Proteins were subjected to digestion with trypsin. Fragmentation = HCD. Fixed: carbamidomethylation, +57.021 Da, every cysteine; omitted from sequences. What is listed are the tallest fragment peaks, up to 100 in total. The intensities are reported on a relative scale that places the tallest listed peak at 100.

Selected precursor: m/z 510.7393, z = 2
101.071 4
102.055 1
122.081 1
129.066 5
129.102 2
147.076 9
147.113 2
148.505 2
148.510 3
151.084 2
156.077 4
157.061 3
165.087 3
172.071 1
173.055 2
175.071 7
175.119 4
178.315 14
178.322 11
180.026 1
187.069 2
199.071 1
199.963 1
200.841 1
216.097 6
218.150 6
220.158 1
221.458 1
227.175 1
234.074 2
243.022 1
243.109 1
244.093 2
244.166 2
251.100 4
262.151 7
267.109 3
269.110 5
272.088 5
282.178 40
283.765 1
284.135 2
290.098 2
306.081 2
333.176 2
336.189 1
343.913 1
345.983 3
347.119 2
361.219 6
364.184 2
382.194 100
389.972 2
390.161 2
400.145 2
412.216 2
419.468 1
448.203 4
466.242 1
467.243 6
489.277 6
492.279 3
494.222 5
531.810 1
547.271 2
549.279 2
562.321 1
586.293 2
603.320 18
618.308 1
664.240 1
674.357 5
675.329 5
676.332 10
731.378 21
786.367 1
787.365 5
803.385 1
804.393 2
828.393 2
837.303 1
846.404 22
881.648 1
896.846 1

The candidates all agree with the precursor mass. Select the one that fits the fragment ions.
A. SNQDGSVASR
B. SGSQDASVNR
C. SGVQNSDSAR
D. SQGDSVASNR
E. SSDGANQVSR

E: SSDGANQVSR.

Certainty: 0.99
Matched peaks: y8 (846.404); y7 (731.378); y5 (603.320); a2 (147.076); b2 (175.071); y2 (262.151); y3 (361.219); y4 (489.277); y6 (674.357); b3-H2O (272.088); imm. Q (101.071); y1 (175.119); b2-H2O (157.061); b3 (290.098); y5-NH3 (586.293); internal DGA (244.093); b5-H2O (400.145); b4 (347.119); y8-H2O (828.393); internal GAN (243.109)
Probable second peptide in the scan: TNQGAVDDAK (2+), giving y1 (147.113); b2 (216.097); y2 (218.150); y3 (333.176); y4 (448.203); y5 (547.271); y6 (618.308); y7 (675.329); y8 (803.385)